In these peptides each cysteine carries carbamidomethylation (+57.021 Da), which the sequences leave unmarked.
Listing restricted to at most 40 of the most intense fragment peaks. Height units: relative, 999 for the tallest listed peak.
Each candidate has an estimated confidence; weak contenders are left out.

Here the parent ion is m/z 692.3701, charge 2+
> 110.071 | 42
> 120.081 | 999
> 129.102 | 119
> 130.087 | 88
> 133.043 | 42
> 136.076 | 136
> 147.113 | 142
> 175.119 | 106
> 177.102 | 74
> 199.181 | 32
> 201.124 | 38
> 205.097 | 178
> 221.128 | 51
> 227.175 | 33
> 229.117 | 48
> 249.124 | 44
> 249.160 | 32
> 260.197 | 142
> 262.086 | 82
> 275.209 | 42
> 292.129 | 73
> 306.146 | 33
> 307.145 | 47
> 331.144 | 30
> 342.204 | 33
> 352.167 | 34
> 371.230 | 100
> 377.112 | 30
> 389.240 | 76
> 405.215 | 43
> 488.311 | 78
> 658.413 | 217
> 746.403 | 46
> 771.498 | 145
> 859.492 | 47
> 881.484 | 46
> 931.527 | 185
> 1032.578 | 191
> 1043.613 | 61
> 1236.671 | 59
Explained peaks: 147.113 = y1; 260.197 = y2; 389.240 = y3; 488.311 = y4; 658.413 = y6; 771.498 = y7; 931.527 = y8; 1032.578 = y9; 1236.671 = y11; 205.097 = b2; 352.167 = b3; 129.102 = y1-H2O; 130.087 = y1-NH3; 371.230 = y3-H2O; 177.102 = a2; 201.124 = internal-VE-CO; 221.128 = internal-FT-CO; 229.117 = internal-VE; 249.124 = internal-FT; 262.086 = internal-TC; 306.146 = internal-GFT; 331.144 = internal-CLG; 342.204 = internal-LVE; 120.081 = Imm-F; 133.043 = Imm-C(cam)
Call: FGFTCLGLVELK, confident
PTMs: only the fixed ones
Molecular formula: C65H102N14O17S
Calculated mass: 1382.7268 Da
Intensity explained: 80%
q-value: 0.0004
Observed mass: 1382.726 Da

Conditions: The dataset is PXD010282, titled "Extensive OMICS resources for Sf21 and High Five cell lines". The study's record names Spodoptera frugiperda and Trichoplusia ni. Conditions of this sample: strain: Sf21; material: cells; extract: tryptic peptides, high pH reversed-phase prefractionated; method: MaxQuant Andromeda peak list, HCD FTMS. Proteolysis: trypsin. Multiply charged fragments may be listed at their singly charged m/z, since the data were charge-deconvoluted.